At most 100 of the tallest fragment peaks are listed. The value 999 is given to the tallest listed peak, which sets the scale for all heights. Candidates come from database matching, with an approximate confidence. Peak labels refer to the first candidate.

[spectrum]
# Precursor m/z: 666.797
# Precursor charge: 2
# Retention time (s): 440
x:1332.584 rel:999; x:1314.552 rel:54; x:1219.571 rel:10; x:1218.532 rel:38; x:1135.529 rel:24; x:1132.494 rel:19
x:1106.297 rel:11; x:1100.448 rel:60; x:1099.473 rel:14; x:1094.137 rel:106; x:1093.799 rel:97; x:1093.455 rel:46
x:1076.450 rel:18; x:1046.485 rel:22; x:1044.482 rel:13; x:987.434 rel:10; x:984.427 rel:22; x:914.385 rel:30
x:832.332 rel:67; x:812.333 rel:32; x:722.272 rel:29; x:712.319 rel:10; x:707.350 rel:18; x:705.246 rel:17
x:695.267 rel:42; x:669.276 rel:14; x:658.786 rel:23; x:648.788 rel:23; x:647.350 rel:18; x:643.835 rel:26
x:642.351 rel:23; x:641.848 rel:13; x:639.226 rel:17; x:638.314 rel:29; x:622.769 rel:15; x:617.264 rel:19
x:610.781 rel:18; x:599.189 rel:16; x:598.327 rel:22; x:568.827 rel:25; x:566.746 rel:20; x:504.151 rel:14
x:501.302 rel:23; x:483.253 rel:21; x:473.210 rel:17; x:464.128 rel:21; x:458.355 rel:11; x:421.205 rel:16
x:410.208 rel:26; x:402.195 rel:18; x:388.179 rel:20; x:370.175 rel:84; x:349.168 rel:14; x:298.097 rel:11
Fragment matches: prec = 1332.584, b4-H2O = 370.175, y7 = 832.332, y6 = 695.267, y11 = 1218.532, b6 = 638.314, b9 = 984.427, b5-H2O = 483.253, b4 = 388.179, y4-H2O = 402.195, y8++ = 473.210, y3 = 349.168, y9 = 1044.482
Possible peptides:
- [+57.0215]-GSSVIHC[+57.0215]DADSK [likely, 80%]
- anything else [long shot, 20%]
Observed mass: 1331.579 Da

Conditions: In terms of species, the sample is from Homo sapiens. Cleaved with trypsin. Analysis was carried out on maXis.